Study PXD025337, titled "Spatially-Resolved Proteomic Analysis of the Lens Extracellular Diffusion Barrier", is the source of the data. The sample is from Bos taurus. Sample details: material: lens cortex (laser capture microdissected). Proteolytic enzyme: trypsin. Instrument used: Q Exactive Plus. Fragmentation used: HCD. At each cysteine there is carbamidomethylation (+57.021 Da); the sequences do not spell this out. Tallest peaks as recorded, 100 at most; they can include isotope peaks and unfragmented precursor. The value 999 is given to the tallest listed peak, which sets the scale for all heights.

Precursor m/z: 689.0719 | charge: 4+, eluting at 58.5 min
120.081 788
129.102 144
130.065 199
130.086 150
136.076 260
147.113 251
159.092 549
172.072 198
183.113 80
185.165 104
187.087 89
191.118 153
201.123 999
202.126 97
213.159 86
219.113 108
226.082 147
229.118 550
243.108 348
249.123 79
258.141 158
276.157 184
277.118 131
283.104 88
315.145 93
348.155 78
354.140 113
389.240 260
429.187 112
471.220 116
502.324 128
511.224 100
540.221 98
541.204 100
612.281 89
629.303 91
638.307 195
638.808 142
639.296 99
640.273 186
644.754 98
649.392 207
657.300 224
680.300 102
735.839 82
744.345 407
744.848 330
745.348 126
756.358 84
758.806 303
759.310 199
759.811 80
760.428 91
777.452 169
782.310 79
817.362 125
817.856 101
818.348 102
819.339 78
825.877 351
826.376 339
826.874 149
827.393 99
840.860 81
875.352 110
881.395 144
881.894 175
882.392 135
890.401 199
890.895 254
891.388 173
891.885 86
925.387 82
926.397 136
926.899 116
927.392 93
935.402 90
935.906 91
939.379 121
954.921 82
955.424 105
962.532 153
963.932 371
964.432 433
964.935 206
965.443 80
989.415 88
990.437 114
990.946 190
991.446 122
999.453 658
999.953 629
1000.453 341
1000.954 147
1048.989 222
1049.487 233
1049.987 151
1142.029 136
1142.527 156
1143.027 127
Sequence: VENGAWVAFEYPDFQGQQFILEK + a potassium ion in place of a proton (+37.956 Da) (site open)
Conf.: 90%
Protein match: Beta-crystallin A2 (CRYBA2, P26444)
Organism: Bos taurus
Observed mass: 2752.258 Da
Marked peaks:
  147.113 y(1)
  276.157 y(2)
  389.240 y(3)
  502.324 y(4)
  649.392 y(5)
  777.452 y(6)
  962.532 y(8)
  744.345 y(12)²⁺
  825.877 y(13)²⁺
  890.401 y(14)²⁺
  963.932 y(15)²⁺
  999.453 y(16)²⁺
  1048.989 y(17)²⁺
  1142.029 y(18)²⁺
  229.118 b(2)
  471.220 b(5)
  657.300 b(6)
  756.358 b(7)
  827.393 b(8)
  129.102 y(1)-H2O
  130.086 y(1)-NH3
  258.141 y(2)-H2O
  760.428 y(6)-NH3
  735.839 y(12)-NH3²⁺
  817.362 y(13)-NH3²⁺
  881.395 y(14)-H2O²⁺
  881.894 y(14)-NH3²⁺
  954.921 y(15)-H2O²⁺
  990.437 y(16)-H2O²⁺
  990.946 y(16)-NH3²⁺
  639.296 b(6)-H2O
  640.273 b(6)-NH3
  201.123 a(2)
  629.303 a(6)
  172.072 int(NG)
  191.118 int(AF-CO)
  219.113 int(AF)
  243.108 int(NGA)
  249.123 int(FE-CO)
  277.118 int(FE)
  315.145 int(GAW)
  348.155 int(AFE)
  429.187 int(NGAW)
  120.081 imm. F
  136.076 imm. Y
  159.092 imm. W
  202.126 a(2)+i
  744.848 y(12)²⁺+i
  745.348 y(12)²⁺+2i
  826.376 y(13)²⁺+i
  826.874 y(13)²⁺+2i
  882.392 y(14)-NH3²⁺+i
  890.895 y(14)²⁺+i
  891.388 y(14)²⁺+2i
  891.885 y(14)²⁺+3i
  955.424 y(15)-H2O²⁺+i
  964.432 y(15)²⁺+i
  964.935 y(15)²⁺+2i
  965.443 y(15)²⁺+3i
  991.446 y(16)-NH3²⁺+i
  999.953 y(16)²⁺+i
  1000.453 y(16)²⁺+2i
  1000.954 y(16)²⁺+3i
  1049.487 y(17)²⁺+i
  1049.987 y(17)²⁺+2i
  1142.527 y(18)²⁺+i
  1143.027 y(18)²⁺+2i